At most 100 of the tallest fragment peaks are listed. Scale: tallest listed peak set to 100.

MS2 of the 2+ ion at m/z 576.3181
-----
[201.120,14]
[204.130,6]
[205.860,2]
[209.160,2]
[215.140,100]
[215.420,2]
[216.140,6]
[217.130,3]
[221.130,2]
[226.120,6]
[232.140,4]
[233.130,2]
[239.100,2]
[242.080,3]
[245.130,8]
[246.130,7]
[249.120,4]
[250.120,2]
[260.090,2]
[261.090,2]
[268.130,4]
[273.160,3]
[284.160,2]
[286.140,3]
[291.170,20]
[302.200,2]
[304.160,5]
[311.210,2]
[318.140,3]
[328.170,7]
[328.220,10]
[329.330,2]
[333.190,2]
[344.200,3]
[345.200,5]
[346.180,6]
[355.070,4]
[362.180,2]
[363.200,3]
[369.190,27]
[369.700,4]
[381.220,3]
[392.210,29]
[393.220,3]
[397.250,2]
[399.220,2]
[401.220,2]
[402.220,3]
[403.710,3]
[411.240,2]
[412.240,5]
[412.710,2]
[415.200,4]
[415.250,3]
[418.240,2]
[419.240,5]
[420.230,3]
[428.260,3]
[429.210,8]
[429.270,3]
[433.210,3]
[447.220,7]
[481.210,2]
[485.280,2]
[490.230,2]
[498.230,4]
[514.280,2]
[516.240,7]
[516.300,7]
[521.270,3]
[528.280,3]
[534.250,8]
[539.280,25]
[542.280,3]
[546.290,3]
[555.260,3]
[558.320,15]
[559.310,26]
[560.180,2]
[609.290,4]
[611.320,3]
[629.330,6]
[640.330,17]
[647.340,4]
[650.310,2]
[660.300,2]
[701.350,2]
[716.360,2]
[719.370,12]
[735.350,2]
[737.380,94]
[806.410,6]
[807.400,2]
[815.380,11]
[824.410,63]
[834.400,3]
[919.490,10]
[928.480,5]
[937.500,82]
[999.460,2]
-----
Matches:
1. TILSPTFTSGK (toss-up)
2. TLLSPTFTSGK (toss-up)
The sequence fits with Ile and with Leu.
Observed mass: 1150.622 Da
Ions assigned (first sequence):
b(2)+: 215.140
internal-TF: 249.120
internal-SPT-H2O: 268.130
y(3)-H2O+: 273.160
internal-SPT: 286.140
y(3)+: 291.170
b(3)+: 328.220
y(7)++: 369.190
y(4)+: 392.210
b(4)-H2O+: 397.250
internal-LSPT: 399.220
y(8)-H2O++: 403.710
y(8)++: 412.710
b(4)+: 415.250
internal-PTFT: 447.220
y(5)-H2O+: 521.270
internal-PTFTS: 534.250
y(5)+: 539.280
y(6)+: 640.330
y(7)-H2O+: 719.370
y(7)+: 737.380
y(8)-H2O+: 806.410
y(8)-NH3+: 807.400
y(8)+: 824.410
y(9)-H2O+: 919.490
y(9)+: 937.500

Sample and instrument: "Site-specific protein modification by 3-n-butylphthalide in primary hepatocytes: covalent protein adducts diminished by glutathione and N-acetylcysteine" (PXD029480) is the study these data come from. Sample from Rattus norvegicus. The study compares the hepatotoxicity of 3-n-butylphthalide and its major metabolites in primary human and rat hepatocytes, and maps covalent protein adducts formed by the reactive metabolite 3-OH-NBP. It also tests whether glutathione or N-acetylcysteine reduces these adducts. The single deposited run appears to be a control sample from rat hepatocytes. Protease used: trypsin. Instrument for these spectra: Q Exactive HF-X.